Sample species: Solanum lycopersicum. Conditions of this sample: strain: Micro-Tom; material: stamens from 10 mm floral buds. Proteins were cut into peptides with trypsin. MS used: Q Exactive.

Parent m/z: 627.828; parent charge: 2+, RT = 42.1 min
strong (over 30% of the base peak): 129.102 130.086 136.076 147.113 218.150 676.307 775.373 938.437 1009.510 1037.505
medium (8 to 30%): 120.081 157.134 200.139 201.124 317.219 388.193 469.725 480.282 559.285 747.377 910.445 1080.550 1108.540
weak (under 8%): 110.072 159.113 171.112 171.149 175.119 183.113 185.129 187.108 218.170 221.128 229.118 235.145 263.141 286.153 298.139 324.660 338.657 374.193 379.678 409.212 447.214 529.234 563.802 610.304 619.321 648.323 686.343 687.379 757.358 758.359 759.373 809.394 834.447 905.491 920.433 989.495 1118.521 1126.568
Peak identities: 938.437 [b7]; 136.076 [Imm-Y]; 775.373 [b6]; 218.150 [y2]; 129.102 [y1-H2O]; 147.113 [y1]; 1009.510 [a8]; 676.307 [b5]; 1037.505 [b8]; 130.086 [y1-NH3]; 1108.540 [b9]; 910.445 [a7]; 1080.550 [a9]; 201.124 [y2-NH3]; 317.219 [y3]; 747.377 [a6]; 388.193 [b6++]; 120.081 [Imm-F]; 200.139 [y2-H2O]; 469.725 [b7++]; 480.282 [y4]; 920.433 [b7-H2O]; 235.145 [VY-CO internal]; 338.657 [b5++]; 757.358 [b6-H2O]; 286.153 [b2]; 171.112 [VA internal]; 263.141 [VY internal]; 529.234 [b4]; 379.678 [b6-NH3++]
Candidate sequences:
#1 ERENFVYVAK - near certain, 99%
Mods: none
Molecular formula: C57H87N15O17
Theoretical neutral mass: 1253.6404 Da
Intensity explained: 85%
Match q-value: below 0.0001
Protein: 14-3-3 protein 9 (TFT9, P93214)
Precursor neutral mass: 1253.641 Da
Stretches of unproven order: E1-R2, E3-N4